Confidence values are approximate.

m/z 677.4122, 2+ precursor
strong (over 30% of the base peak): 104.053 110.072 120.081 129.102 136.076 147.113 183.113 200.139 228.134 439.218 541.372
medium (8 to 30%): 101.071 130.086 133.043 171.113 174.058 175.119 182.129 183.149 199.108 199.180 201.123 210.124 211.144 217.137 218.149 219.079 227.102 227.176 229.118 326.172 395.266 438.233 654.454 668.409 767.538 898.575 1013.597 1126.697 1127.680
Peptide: QVIDMLLPLLAK
Estimated probability: 99%
Mass error: -0.2 ppm; Intensity explained: 62%; Bonds covered: 8 of 11; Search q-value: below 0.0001; Observed mass: 1352.810 Da
Ion assignments: 101.071 -> a1, 104.053 -> M immonium, 129.102 -> y1-H2O, 130.086 -> y1-NH3, 147.113 -> y1, 183.149 -> internal-LP-CO, 199.180 -> internal-LL-CO, 200.139 -> a2, 201.123 -> y2-NH3, 210.124 -> b2-H2O, 211.144 -> internal-LP, 218.149 -> y2, 227.176 -> internal-LL, 228.134 -> b2, 229.118 -> internal-ID, 395.266 -> internal-PLLA, 438.233 -> b4-H2O, 439.218 -> b4-NH3, 541.372 -> y5, 654.454 -> y6, 668.409 -> prec-H2O 2+, 767.538 -> y7, 898.575 -> y8, 1013.597 -> y9, 1126.697 -> y10

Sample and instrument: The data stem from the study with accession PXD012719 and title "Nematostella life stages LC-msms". This one is from Nematostella vectensis. Enzyme: trypsin. MS2 spectra: HCD, acquired on Q Exactive.